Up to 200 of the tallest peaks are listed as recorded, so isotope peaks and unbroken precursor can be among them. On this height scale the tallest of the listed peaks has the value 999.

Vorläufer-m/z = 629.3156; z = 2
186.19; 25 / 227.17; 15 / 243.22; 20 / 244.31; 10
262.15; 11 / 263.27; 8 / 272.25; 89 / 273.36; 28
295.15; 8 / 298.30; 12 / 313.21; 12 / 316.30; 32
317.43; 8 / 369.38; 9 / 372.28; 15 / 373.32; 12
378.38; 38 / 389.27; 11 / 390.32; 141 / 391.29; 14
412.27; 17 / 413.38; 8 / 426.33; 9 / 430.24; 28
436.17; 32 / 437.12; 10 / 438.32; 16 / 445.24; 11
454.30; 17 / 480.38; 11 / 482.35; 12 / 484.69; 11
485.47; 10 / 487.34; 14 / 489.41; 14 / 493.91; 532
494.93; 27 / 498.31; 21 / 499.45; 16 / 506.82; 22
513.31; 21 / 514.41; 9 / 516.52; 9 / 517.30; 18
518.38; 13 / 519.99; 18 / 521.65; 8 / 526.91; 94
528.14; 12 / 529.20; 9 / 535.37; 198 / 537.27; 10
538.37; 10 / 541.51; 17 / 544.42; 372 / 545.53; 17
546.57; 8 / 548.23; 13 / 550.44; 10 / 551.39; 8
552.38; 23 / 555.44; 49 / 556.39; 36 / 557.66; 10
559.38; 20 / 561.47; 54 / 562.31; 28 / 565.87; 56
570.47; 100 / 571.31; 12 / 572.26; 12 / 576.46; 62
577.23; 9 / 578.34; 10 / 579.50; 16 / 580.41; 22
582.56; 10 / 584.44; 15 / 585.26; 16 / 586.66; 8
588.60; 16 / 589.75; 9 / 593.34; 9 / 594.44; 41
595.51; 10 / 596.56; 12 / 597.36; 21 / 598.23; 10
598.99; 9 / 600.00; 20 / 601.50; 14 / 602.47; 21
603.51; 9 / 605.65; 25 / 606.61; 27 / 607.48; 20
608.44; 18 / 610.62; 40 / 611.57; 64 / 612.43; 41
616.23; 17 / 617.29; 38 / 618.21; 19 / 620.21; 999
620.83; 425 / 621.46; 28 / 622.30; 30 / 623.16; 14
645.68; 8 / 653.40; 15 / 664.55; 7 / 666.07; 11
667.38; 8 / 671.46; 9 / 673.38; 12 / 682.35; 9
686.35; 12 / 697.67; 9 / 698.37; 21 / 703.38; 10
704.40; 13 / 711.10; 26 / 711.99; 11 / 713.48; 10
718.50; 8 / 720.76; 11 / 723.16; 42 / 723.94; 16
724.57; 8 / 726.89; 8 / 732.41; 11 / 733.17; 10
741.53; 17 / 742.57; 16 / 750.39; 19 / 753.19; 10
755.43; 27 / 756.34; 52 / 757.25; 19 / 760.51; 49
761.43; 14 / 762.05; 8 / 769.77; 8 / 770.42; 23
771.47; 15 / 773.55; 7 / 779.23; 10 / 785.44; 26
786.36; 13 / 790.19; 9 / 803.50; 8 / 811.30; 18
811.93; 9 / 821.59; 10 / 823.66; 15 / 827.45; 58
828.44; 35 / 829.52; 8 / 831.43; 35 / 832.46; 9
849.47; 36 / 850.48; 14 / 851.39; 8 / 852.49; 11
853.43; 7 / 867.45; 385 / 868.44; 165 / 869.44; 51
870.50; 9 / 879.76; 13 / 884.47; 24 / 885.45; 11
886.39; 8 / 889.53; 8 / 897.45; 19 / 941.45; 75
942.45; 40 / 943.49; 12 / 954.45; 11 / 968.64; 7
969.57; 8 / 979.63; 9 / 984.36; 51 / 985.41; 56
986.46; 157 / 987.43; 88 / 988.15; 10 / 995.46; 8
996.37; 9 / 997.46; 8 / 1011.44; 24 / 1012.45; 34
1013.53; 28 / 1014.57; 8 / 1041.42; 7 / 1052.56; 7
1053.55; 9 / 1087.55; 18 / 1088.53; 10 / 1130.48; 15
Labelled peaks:
- 316.30: y3 +PTV
- 430.24: y5 +GG
- 770.42: y9
- 867.45: y10 +P
- 526.91: y12(2+) +GK
- 390.32: b4
- 698.37: b8
- 827.45: b9 +E
- 884.47: b10 +G
- 941.45: b11 +G
- 570.47: b13(2+) +PT
- 849.47: y10-18
- 620.21: prec-18(2+)
- 391.29: b4 13C
- 828.44: b9 13C
- 850.48: y10-18 13C
- 868.44: y10 13C
- 885.45: b10 13C
- 942.45: b11 13C
Best candidate: FGGKPPGGEGGPTV as its M+1 isotope
Confidence: 0.90
Other possibilities: VATPEGWQQGGK, 0.10
Another sequence also explains some of the peaks.
Monoisotopic mass: 1255.6197 Da | Bonds covered: 8 of 13 | Stretches of unproven order: F1-G2, G3-K4, P6-G8, P12-T13

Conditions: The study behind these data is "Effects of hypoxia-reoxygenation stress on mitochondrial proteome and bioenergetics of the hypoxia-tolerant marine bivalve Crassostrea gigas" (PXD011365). The sample is from Magallana gigas. Sample conditions: material: gill mitochondria; extract: phosphoprotein-enriched mitochondrial proteins. Peptides were produced with trypsin as the protease. Low-resolution MS/MS; allow 0.5 m/z on fragment masses.